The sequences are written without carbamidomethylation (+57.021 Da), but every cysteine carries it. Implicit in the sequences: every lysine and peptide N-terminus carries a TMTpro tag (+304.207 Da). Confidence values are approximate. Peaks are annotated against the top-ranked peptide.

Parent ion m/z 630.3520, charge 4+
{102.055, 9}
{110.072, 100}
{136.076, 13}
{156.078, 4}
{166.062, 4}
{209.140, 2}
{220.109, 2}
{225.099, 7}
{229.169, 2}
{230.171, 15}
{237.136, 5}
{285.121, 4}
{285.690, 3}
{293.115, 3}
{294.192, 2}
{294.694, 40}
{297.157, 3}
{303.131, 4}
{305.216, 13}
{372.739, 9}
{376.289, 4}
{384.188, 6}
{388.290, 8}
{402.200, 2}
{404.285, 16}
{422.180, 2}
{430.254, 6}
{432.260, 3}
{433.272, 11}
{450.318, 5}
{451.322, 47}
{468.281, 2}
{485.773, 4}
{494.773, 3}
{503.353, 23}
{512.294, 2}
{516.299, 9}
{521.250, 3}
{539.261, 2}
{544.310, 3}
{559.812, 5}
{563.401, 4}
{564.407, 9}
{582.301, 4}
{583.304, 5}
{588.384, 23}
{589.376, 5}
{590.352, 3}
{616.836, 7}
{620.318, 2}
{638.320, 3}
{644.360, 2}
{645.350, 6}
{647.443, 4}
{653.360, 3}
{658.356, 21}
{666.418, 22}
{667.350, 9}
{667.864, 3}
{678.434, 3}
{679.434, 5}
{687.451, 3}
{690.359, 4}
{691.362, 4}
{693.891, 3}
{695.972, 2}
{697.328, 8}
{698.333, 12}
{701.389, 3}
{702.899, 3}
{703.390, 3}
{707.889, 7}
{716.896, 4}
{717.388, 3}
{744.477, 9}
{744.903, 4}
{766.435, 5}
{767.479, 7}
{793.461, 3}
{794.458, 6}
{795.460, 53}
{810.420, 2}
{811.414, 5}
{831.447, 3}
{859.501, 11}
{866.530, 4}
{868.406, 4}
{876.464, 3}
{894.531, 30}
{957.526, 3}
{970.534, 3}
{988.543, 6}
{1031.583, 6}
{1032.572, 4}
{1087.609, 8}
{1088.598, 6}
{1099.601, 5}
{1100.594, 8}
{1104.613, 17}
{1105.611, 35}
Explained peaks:
- 102.055: imm. E
- 110.072: imm. H
- 136.076: imm. Y
- 209.140: int. VH-CO
- 225.099: int. HS
- 237.136: int. VH
- 293.115: int. YE
- 294.694: y2(2+)
- 303.131: int. SGGT
- 305.216: cleaved tag
- 372.739: y4(2+)
- 376.289: a1
- 404.285: b1
- 451.322: y1
- 485.773: y6-NH3(2+)
- 503.353: b2
- 516.299: b6(2+)
- 559.812: b7(2+)
- 588.384: y2
- 616.836: b9(2+)
- 658.356: b10-H2O(2+)
- 666.418: b3
- 687.451: y3
- 707.889: b11-H2O(2+)
- 716.896: b11(2+)
- 744.477: y4
- 766.435: b12(2+)
- 795.460: b4
- 866.530: a5
- 894.531: b5
- 970.534: y6-NH3
- 1031.583: b6
Best hit: VVYEVHSGGTVVENGVHK (prob. 90%)
Modifications: only the fixed ones; Error: -1.9 ppm; Explained intensity: 59%; Bonds covered: 14 of 17; Source protein: Isoform 7 of PALM2-AKAP2 fusion protein (Pakap, O54931-7); Position in protein: 176-193; Observed mass: 2517.379 Da

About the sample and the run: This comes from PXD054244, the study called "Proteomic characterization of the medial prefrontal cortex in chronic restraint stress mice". The sample was obtained from Mus musculus. Medial prefrontal cortex lysed in SDS buffer with protease inhibitors, reduced with DTT, alkylated with iodoacetamide, acetone precipitated, digested, TMT labelled; LC-MS/MS on Orbitrap Fusion Lumos. Experimental condition: material: medial prefrontal cortex. enzyme=trypsin. Tandem mass spectra were obtained on Orbitrap Fusion Lumos.